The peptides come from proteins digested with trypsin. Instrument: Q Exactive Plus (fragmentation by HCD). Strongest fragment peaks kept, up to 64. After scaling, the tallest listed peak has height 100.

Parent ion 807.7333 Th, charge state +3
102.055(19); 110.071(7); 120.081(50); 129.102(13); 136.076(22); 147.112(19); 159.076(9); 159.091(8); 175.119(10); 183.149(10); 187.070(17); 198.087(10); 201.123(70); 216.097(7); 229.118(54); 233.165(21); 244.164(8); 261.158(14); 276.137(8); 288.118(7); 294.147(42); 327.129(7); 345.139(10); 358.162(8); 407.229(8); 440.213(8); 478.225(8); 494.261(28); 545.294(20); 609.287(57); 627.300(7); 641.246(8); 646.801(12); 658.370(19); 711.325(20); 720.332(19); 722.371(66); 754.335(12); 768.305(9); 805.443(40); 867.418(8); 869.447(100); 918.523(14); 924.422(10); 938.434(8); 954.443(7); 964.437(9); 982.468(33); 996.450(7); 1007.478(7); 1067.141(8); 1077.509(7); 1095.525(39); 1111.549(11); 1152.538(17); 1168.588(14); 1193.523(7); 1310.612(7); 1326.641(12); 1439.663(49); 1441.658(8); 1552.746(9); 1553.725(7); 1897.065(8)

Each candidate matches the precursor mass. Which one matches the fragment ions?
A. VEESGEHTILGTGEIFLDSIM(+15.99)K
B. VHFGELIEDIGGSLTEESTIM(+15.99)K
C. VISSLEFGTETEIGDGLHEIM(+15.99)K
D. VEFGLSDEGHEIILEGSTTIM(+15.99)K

A
Matches (b and y ions) = 20 for A, 4 for B, 3 for C and 4 for D.

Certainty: 0.99
Identified fragments: {"imm. E": 102.055, "imm. H": 110.071, "imm. F": 120.081, "y1-H2O": 129.102, "y1": 147.112, "GT internal": 159.076, "GE internal": 187.070, "GTG-H2O internal": 198.087, "a2": 201.123, "GTG internal": 216.097, "b2": 229.118, "IF-CO internal": 233.165, "IF internal": 261.158, "y2-H2O": 276.137, "TGE internal": 288.118, "y2": 294.147, "GTGE internal": 345.139, "b3": 358.162, "y3": 407.229, "y4": 494.261, "y5-CH4SO": 545.294, "y5": 609.287, "b12²⁺": 627.300, "b13-H2O²⁺": 646.801, "y6-CH4SO": 658.370, "b14-H2O²⁺": 711.325, "b14²⁺": 720.332, "y6": 722.371, "b7": 768.305, "y7-CH4SO": 805.443, "y7": 869.447, "y8-CH4SO": 918.523, "b9-H2O": 964.437, "b10-H2O": 1077.509, "b10": 1095.525, "y9": 1111.549, "b11": 1152.538, "y10": 1168.588, "b13": 1310.612, "y12": 1326.641, "b14": 1439.663, "b15": 1552.746}